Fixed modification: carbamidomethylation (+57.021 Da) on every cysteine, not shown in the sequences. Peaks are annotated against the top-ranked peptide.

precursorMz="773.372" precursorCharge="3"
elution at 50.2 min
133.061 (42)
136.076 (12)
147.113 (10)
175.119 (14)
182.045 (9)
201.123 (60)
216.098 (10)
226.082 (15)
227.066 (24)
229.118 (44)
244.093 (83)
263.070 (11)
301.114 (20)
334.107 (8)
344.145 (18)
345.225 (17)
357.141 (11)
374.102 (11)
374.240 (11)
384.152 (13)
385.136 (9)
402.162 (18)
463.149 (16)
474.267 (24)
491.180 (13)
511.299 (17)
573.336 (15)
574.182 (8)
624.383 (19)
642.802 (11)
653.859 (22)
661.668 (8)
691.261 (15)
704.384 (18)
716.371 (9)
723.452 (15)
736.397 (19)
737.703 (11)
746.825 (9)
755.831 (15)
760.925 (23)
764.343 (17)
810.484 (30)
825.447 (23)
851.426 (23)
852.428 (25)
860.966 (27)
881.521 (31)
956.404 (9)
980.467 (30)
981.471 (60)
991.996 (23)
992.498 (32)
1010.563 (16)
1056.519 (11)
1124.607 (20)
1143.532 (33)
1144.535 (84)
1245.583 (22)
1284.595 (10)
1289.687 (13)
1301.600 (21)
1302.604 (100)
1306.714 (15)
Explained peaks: no ion series assigned
Top candidate: unidentified
Observed mass: 2317.094 Da

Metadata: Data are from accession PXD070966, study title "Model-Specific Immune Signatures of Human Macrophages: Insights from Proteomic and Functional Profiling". Sample species: Homo sapiens. Sample details: material: PBMC-derived macrophages; treatment: untreated; time: 48 h; medium: RPMI-1640 with 5% human serum and M-CSF. The sample was digested using trypsin. Mass spectrometer Orbitrap Exploris 480, fragmentation HCD.